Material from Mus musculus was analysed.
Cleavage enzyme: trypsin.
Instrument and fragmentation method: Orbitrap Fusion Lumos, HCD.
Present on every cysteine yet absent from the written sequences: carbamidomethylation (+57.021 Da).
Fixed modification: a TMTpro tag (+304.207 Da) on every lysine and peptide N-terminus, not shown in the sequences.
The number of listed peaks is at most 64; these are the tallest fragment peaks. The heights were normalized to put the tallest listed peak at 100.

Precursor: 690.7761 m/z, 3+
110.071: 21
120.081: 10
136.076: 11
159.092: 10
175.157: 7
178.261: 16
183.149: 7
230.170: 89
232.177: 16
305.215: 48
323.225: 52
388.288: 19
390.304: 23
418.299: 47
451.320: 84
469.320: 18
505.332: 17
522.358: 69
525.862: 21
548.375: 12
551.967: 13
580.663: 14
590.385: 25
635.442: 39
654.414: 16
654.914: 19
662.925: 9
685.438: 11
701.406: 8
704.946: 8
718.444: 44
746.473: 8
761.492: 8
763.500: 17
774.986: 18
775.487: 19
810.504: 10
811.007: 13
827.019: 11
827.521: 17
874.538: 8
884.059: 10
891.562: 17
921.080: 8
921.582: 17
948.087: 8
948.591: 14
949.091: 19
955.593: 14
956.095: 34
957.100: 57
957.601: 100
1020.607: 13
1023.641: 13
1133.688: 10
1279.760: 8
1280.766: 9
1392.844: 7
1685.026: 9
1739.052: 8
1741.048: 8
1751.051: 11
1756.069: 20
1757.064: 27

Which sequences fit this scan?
{"ISKLEQQLAK": "99%"}

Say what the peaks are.
305.22: cleaved tag
390.30: a1
418.30: b1
451.32: y1
469.32: b3++
505.33: b2
522.36: y2
525.86: b4++
590.39: b5++
635.44: y3
654.41: b6++
654.91: b6++ isotope
718.44: b7++
746.47: y4-NH3
763.50: y4
774.99: b8++
775.49: b8++ isotope
810.50: b9++
811.01: b9++ isotope
827.02: y9++
827.52: y9++ isotope
874.54: y5-NH3
891.56: y5
1020.61: y6
1133.69: y7

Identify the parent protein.
Coronin-1C (Coro1c, Q9WUM4), residues 462 to 471.

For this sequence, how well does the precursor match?
Calc. m/z 690.7749, error +1.7 ppm.

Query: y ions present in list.
y1, y2, y3, y4, y5, y6, y7 and y9.

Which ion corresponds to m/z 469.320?
That's b3++ at m/z 469.320, in other words the first 3 residues (ISK), charge 2+.